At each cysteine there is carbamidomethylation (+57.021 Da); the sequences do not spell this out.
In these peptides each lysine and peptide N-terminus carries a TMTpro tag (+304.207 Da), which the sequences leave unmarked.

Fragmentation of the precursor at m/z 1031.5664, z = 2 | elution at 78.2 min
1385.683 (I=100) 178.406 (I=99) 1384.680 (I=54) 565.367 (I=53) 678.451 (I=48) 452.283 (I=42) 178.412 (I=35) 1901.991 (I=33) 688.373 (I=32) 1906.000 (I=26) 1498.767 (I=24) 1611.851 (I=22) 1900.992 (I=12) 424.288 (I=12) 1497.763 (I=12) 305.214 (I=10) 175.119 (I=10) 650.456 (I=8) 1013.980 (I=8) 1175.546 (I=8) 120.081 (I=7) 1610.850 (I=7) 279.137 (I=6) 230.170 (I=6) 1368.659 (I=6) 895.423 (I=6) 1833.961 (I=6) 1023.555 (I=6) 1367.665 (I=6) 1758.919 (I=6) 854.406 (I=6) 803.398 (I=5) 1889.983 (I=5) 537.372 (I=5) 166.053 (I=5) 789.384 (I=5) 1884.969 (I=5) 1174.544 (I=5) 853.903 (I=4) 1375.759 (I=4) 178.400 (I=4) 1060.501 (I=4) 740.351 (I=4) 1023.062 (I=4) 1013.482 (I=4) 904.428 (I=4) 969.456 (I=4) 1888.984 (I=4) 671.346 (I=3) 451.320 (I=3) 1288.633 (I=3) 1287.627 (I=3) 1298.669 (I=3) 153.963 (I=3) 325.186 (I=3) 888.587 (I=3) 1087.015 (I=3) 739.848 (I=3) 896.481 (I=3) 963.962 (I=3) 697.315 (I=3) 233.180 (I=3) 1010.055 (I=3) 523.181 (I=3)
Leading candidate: FLLPLNQEDNTNLAR - very high
Modified residues: only the fixed ones | Formula: C85[13C]7H149N23[15N]2O28 | Monoisotopic mass: 2061.1179 Da | Protein: Protein arginine N-methyltransferase 5 (PRMT5, O14744) | Position in protein: 122-136 | Species: Homo sapiens | Neutral mass: 2061.118 Da
Matched peaks: 120.081 (immonium F), 175.119 (y1), 305.214 (cleaved tag), 325.186 (PLN internal), 424.288 (a1), 452.283 (b1), 537.372 (a2), 565.367 (b2), 650.456 (a3), 671.346 (y6-NH3), 678.451 (b3), 688.373 (y6), 697.315 (PLNQED internal), 803.398 (y7), 888.587 (b5), 1060.501 (y9), 1174.544 (y10), 1287.627 (y11), 1288.633 (y11 isotope), 1367.665 (y12-NH3), 1368.659 (y12-NH3 isotope), 1384.680 (y12), 1497.763 (y13), 1610.850 (y14)

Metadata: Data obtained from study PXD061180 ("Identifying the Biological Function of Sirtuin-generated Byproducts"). Species sampled: Homo sapiens. The proteins had been digested by trypsin. Instrument = Orbitrap Fusion Lumos; fragmentation = HCD.